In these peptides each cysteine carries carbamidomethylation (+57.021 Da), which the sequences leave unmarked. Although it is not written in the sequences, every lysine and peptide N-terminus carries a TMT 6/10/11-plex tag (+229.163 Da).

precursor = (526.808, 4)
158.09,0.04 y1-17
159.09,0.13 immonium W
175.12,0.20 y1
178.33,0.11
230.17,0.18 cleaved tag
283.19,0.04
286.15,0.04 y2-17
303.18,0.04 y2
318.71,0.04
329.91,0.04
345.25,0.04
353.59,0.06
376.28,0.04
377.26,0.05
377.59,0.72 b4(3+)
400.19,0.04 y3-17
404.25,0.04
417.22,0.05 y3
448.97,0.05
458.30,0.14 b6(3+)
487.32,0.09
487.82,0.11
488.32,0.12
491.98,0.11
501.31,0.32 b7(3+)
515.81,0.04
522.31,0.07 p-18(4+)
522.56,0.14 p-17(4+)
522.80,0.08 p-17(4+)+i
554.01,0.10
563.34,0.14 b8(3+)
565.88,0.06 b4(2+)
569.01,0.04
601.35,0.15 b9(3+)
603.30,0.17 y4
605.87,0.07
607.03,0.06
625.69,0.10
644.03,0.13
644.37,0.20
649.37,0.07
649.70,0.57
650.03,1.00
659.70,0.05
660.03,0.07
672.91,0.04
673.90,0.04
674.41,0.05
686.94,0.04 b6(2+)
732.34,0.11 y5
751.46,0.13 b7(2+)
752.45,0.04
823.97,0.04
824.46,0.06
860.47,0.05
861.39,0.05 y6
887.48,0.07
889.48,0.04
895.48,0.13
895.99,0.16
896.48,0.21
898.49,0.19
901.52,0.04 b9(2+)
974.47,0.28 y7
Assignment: AKKDLEEWNQR, probability 0.99
PTMs: only the fixed ones
Bonds covered: 7 of 10
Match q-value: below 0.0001
Source protein: Clathrin light chain B (CLTB, P09497)
Location: 132-142
Order taken from the database: A1-D4

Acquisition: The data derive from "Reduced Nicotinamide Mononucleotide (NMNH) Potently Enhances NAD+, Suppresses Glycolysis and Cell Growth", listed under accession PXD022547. The biological source of the sample is Homo sapiens. Sample conditions: material: cultured cells. Enzymatic digestion was performed using trypsin. MS2 spectra: HCD, acquired on Orbitrap Fusion Lumos.